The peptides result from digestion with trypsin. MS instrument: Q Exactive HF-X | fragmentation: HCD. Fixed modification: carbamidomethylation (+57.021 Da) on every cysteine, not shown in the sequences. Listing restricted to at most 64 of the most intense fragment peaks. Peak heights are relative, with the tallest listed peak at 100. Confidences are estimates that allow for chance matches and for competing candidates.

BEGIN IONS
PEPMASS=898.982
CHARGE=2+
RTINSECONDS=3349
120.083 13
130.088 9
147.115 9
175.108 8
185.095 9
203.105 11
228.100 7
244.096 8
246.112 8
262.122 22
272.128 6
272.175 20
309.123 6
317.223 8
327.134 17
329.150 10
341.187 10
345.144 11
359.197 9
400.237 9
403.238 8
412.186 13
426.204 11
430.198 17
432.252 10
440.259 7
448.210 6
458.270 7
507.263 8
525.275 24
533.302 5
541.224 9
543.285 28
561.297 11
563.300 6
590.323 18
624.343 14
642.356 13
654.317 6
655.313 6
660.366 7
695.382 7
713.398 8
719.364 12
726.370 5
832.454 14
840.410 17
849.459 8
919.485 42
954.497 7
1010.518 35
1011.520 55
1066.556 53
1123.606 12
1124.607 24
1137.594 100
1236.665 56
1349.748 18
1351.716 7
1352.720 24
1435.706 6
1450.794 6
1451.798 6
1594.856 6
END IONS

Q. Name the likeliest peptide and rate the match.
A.
1. TTSGTLVAFSLESADAVK - near certain, 99%

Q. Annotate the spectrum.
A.
120.083 → imm(F)
130.088 → y1-17
147.115 → y1
175.108 → a2
185.095 → b2-18
203.105 → b2
228.100 → internal-TSG-18
246.112 → internal-TSG
272.128 → b3-18
317.223 → y3
329.150 → b4-18
359.197 → internal-SGTL
430.198 → b5-18
432.252 → y4
448.210 → b5
533.302 → a6
543.285 → b6-18
561.297 → b6
590.323 → y6
642.356 → b7-18
660.366 → b7
713.398 → b8-18
719.364 → y7
832.454 → y8
919.485 → y9
1066.556 → y10
1137.594 → y11
1236.665 → y12
1349.748 → y13
1450.794 → y14
1451.798 → y14 iso1
1594.856 → y16
Likely also present: ENTVDLLGINYYQPR [z=2] - b2 244.096, y2 272.175, b3 345.144, y3 400.237, y4 563.300, y5 726.370, y6 840.410, y8 1010.518, y9 1123.606, y11 1351.716